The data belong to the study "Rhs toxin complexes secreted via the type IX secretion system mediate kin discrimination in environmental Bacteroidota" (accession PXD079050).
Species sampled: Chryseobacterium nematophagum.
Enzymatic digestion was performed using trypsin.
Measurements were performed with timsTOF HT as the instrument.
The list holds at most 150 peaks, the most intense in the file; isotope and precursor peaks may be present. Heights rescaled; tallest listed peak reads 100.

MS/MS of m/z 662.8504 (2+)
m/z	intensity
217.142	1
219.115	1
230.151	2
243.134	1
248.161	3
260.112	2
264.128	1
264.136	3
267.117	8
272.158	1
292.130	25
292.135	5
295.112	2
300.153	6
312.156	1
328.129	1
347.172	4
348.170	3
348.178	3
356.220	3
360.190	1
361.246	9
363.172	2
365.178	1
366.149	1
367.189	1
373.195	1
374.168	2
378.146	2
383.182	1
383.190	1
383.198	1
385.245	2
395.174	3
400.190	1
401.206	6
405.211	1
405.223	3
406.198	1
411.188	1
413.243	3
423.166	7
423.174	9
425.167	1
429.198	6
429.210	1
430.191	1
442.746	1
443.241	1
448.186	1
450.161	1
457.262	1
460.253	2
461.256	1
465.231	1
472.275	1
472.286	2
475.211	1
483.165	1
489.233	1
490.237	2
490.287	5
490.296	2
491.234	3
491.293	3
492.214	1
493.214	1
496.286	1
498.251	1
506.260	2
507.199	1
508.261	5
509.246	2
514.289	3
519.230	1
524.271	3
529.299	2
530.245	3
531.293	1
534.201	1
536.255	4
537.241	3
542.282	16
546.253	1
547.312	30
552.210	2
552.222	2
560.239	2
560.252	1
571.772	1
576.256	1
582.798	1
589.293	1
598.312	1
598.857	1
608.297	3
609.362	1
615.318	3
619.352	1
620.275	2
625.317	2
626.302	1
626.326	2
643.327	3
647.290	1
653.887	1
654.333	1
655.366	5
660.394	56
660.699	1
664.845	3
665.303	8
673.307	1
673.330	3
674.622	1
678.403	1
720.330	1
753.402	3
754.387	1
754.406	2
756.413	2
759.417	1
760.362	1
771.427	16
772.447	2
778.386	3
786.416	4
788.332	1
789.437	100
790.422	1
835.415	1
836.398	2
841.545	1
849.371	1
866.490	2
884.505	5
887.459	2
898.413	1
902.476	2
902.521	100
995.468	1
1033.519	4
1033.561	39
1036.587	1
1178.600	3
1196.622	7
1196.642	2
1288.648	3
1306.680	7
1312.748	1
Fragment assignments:
248.161: y2
361.246: y3
490.287: y4
547.312: y5
660.394: y6
789.437: y7
902.521: y8
1033.561: y9
1196.622: y10
292.130: b3
423.166: b4
536.255: b5
665.303: b6
778.386: b7
230.151: y2-H2O
472.275: y4-H2O
529.299: y5-H2O
771.427: y7-H2O
884.505: y8-H2O
647.290: b6-H2O
264.136: a3
395.174: a4
508.261: a5
654.333: prec-NH3 2+
243.134: internal IE
267.117: internal YM-CO
295.112: internal YM
356.220: internal IEI
366.149: internal AYM
401.206: internal GEIT
413.243: internal IEIG
429.198: internal EIGE
537.241: internal YMIE
Assignment: GAYMIEIGEITK (0.99)
Elemental formula: C59H97N13O19S
Monoisotopic mass: 1323.6744 Da
Error: +8.9 ppm
Explained intensity: 67%
Bonds covered: 9 of 11